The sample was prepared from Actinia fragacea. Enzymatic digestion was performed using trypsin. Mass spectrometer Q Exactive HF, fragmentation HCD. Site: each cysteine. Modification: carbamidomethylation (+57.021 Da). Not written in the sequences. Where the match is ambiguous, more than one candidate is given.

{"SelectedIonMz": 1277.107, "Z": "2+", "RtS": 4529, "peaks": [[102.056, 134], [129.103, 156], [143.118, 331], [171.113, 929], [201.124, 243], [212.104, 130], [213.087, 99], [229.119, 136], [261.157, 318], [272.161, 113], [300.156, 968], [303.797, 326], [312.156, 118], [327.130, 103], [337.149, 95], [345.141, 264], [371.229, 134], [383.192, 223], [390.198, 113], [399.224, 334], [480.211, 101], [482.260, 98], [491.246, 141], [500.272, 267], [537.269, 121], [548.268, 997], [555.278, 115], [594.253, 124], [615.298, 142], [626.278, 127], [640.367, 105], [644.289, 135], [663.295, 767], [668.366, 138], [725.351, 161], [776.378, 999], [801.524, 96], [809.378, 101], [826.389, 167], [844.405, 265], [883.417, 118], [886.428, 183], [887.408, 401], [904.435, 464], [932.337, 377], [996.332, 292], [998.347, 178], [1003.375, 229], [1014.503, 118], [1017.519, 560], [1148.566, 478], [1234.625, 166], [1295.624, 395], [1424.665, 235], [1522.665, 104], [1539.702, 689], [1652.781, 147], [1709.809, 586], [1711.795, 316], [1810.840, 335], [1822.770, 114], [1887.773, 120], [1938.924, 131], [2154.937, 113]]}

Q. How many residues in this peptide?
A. Residues: 23.

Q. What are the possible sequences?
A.
1. GLEVTDQTGIDEFMLQLDGTENK (confidence 0.99)

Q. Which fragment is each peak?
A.
102.056: imm(E)
129.103: y1-H2O
143.118: a2
171.113: b2
201.124: internal VT
229.119: internal EV
261.157: y2
272.161: a3
300.156: b3
327.130: internal TDQ-H2O
345.141: internal TDQ
371.229: a4
390.198: y3
399.224: b4
482.260: b5-H2O
491.246: y4
500.272: b5
548.268: y5
615.298: b6
663.295: y6
725.351: b7-H2O
776.378: y7
826.389: b8-H2O
844.405: b8
883.417: b9-H2O
886.428: y8-H2O
887.408: y8-NH3
904.435: y8
1014.503: b10
1017.519: y9
1148.566: y10
1295.624: y11
1424.665: y12
1522.665: y13-NH3
1539.702: y13
1652.781: y14
1709.809: y15
1810.840: y16
1938.924: y17